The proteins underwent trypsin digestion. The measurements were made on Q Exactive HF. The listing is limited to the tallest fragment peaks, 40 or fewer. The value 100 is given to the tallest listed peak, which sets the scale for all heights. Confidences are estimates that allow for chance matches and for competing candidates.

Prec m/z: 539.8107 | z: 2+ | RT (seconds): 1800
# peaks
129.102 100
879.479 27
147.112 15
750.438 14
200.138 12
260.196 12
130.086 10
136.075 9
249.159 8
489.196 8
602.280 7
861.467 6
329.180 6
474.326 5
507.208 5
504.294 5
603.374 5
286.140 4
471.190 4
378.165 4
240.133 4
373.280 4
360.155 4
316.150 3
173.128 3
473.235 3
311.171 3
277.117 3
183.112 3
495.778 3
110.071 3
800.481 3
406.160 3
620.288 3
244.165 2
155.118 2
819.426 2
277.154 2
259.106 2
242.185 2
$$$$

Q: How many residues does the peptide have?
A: The peptide is 9 residues long.

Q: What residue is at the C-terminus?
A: Lysine, written K.

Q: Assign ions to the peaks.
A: y1 = 147.112, y2 = 260.196, y3 = 373.280, y4 = 474.326, y5 = 603.374, y6 = 750.438, y7 = 879.479, y8 2+ = 504.294, b2 = 200.138, b3 = 329.180, b7 = 819.426, y1-H2O = 129.102, y1-NH3 = 130.086, y2-H2O = 242.185, y7-H2O = 861.467, y8-NH3 2+ = 495.778, b2-NH3 = 183.112, b3-H2O = 311.171, int(EF-H2O) = 259.106, int(EF) = 277.117, int(FET-H2O) = 360.155, int(FET) = 378.165, int(EFE) = 406.160, int(EFET) = 507.208

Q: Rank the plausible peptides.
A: AKEFETILK - confident, 99%

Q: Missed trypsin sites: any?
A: 1 found, after K2.

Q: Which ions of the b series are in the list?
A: b2, b3 and b7.